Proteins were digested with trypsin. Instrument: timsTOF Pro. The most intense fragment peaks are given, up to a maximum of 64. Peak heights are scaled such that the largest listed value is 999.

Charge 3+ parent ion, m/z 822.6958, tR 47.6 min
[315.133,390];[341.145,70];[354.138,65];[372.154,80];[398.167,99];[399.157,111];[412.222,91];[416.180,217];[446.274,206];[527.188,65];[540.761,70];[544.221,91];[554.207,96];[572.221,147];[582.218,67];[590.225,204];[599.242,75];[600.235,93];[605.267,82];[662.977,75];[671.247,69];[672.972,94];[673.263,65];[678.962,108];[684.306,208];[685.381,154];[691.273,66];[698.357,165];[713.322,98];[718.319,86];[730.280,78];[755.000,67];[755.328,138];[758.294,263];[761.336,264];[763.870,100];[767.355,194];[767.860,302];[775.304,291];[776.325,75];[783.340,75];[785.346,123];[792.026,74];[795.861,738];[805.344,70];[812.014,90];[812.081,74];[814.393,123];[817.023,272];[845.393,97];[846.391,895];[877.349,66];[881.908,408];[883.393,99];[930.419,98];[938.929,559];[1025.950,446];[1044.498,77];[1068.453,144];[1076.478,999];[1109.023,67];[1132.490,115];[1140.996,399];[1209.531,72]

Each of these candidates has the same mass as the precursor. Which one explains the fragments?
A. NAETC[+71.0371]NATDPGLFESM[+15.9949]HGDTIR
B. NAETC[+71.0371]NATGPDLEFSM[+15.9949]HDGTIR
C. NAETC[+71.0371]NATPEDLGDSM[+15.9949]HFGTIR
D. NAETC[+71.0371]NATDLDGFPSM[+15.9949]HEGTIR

NAETC[+71.0371]NATGPDLEFSM[+15.9949]HDGTIR, candidate B. Count the b and y ions that match: 13 for A, 15 for B, 12 for C and 12 for D.

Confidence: 0.98
Peak labels: 315.13 b3, 398.17 b4-H2O, 399.16 b4-NH3, 416.18 b4, 446.27 y4, 572.22 b5-H2O, 590.23 b5, 698.36 y6, 763.87 y14-CH4SO++, 767.36 y13++, 767.86 y13++ isotope, 775.30 b7, 795.86 y14++, 814.39 y15-CH4SO++, 817.02 precursor-NH3+++, 845.39 y7, 846.39 y15++, 881.91 y16++, 930.42 y17-NH3++, 938.93 y17++, 1025.95 y18++, 1076.48 y19++, 1132.49 y20-NH3++, 1141.00 y20++